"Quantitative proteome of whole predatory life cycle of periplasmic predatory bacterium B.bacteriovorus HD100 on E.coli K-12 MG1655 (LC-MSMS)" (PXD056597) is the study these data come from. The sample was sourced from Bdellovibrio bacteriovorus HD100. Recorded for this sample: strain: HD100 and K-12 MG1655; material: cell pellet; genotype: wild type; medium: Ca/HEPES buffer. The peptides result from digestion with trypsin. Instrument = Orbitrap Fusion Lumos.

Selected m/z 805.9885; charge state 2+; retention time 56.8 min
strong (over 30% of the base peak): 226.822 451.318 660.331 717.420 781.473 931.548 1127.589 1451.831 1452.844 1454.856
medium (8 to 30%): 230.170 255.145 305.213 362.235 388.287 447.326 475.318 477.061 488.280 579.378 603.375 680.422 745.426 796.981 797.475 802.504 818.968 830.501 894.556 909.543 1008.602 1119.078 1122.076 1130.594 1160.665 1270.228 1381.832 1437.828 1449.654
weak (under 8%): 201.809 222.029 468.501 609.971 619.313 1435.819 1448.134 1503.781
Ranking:
1. (tmtpro)-GLQNLTTQK(tmtpro), 99%
Chemical formula: C58[13C]14H125N15[15N]4O21
Theoretical neutral mass: 1609.9649 Da
Cleavages seen: 8 of 8
Protein match: Uracil phosphoribosyltransferase (Bd1532, Q6MMU1)
Protein positions: 164-172
Taxon: Bdellovibrio bacteriovorus
Matched peaks:
b4 717.420
y4 781.473
b6 931.548
y1 451.318
prec-17(2+) 797.475
b5 830.501
y3 680.422
b1 362.235
b3 603.375
y6 1008.602
y2 579.378
b2 475.318
a2 447.326
a5 802.504
prec-18(2+) 796.981
b8 1160.665
y5 894.556
cleaved tag 305.213